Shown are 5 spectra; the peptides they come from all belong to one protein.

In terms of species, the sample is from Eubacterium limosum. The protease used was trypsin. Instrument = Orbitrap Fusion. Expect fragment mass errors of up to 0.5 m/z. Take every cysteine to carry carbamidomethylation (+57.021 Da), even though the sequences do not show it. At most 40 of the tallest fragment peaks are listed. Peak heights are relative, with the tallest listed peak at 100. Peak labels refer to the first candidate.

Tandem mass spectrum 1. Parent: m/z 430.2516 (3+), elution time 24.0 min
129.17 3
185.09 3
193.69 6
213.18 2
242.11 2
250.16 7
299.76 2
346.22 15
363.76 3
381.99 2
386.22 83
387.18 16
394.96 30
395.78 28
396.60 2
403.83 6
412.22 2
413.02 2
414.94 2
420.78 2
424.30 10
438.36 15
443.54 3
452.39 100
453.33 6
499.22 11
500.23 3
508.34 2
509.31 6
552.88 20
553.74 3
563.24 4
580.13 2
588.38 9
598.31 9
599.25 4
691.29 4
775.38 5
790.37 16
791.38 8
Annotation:
mz,ion
193.69,y3++
242.11,b2
250.16,y4++
299.76,y5++
346.22,b6++
363.76,y6++
386.22,y3
424.30,precursor-H2O+++
452.39,b8++
499.22,y4
500.23,y4 M+1
563.24,b5
598.31,y5
599.25,y5 M+1
691.29,b6
790.37,b7
791.38,b7 M+1
Ranked matches:
  KLYSAQVIPNR (firm)

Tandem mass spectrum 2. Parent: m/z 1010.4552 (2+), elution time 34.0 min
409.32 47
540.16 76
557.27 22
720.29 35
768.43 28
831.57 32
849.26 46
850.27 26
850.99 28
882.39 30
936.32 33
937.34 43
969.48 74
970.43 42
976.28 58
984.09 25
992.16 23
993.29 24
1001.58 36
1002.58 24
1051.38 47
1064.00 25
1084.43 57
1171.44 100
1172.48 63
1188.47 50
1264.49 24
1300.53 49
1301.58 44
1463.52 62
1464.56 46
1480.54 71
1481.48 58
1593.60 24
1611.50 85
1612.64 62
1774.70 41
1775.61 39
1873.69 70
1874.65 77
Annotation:
mz,ion
409.32,y3
540.16,y4
557.27,b5
720.29,b6
768.43,y6
849.26,b7
850.27,b7 M+1
882.39,y7
936.32,b8
969.48,y8
970.43,y8 M+1
1001.58,precursor-H2O++
1051.38,b9
1084.43,y9
1171.44,y10
1172.48,y10 M+1
1300.53,y11
1301.58,y11 M+1
1463.52,y12
1464.56,y12 M+1
1480.54,b13
1481.48,b13 M+1
1593.60,b14-H2O
1611.50,b14
1612.64,b14 M+1
1774.70,b15
1775.61,b15 M+1
1873.69,b16
1874.65,b16 M+1
Ranked matches:
  GAWLEYESDSNDIMYVK (firm)

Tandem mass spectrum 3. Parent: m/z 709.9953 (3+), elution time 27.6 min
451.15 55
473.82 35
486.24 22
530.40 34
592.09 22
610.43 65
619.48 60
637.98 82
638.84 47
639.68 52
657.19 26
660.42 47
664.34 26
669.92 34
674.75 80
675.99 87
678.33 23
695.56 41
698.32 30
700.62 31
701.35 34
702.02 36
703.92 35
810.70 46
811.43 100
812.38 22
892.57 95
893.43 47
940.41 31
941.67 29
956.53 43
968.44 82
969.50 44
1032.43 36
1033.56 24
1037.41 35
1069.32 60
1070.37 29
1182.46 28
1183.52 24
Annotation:
mz,ion
473.82,b8++
530.40,b9++
592.09,y9++
660.42,y10++
664.34,y5
678.33,b6-H2O
810.70,y13++
811.43,y6
812.38,y6 M+1
892.57,y14++
940.41,y7
941.67,b15++
956.53,y15++
1069.32,y8
1070.37,y8 M+1
1182.46,y9
1183.52,y9 M+1
Ranked matches:
  TDKYTSIHIEEFECEAR (firm)

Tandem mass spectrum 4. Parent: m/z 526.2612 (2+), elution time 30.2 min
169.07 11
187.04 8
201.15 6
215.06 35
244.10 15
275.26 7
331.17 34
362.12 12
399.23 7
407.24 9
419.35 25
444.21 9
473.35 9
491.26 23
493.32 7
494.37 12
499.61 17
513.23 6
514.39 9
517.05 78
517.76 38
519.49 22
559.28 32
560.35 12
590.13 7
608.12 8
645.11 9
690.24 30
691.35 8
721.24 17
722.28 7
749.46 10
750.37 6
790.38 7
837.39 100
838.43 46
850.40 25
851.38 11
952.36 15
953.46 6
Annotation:
mz,ion
187.04,a2
215.06,b2
244.10,y2
331.17,y3
362.12,b3
419.35,y7++
444.21,y4
493.32,b4
517.05,precursor-H2O++
559.28,y5
560.35,y5 M+1
590.13,b5-H2O
608.12,b5
690.24,y6
691.35,y6 M+1
721.24,b6
722.28,b6 M+1
790.38,b7-H2O
837.39,y7
838.43,y7 M+1
952.36,y8
953.46,y8 M+1
Ranked matches:
  VDFMDISPK (firm)

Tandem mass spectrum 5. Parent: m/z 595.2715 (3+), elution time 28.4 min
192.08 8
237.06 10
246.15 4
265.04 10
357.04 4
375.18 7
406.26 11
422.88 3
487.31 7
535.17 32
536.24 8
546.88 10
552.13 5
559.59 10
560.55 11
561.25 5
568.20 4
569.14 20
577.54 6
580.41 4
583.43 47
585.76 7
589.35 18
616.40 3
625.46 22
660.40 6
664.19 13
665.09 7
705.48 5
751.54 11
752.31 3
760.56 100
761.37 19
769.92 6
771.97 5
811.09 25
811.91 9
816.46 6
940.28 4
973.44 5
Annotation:
mz,ion
237.06,a2
246.15,y2
265.04,b2
357.04,y3-H2O
375.18,y3
406.26,y6++
422.88,b7++
487.31,b8++
535.17,y4
536.24,y4 M+1
560.55,b9++
589.35,precursor-H2O+++
616.40,b10-H2O++
625.46,b10++
660.40,y10++
664.19,y5
665.09,y5 M+1
705.48,b11++
760.56,y12++
769.92,b12++
811.09,y13++
940.28,y7
973.44,b8
Ranked matches:
  YTSIHIEEFECEAR (firm)

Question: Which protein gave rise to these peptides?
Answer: DNA-directed RNA polymerase subunit beta (rpoB, A0AAC9W5P9).

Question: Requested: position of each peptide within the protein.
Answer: KLYSAQVIPNR (155-165), GAWLEYESDSNDIMYVK (166-182), VDFMDISPK (636-644), TDKYTSIHIEEFECEAR (805-821), YTSIHIEEFECEAR (808-821).

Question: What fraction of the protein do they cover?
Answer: Out of 1227 residues, 54; that is 4%.